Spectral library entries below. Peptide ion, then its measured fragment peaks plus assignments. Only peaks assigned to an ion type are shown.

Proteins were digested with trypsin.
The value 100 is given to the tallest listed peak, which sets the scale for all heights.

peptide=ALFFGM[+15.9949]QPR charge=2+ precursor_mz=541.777
120.081[100] = immonium F
157.134[47] = a2
175.119[18] = y1
185.129[21] = b2
255.145[11] = y2-NH3
272.172[17] = y2
332.197[8] = b3
400.229[5] = y3
604.287[29] = y5
687.358[40] = y6-CH4SO
751.356[19] = y6
834.428[28] = y7-CH4SO
898.431[10] = y7
How sure: 0.99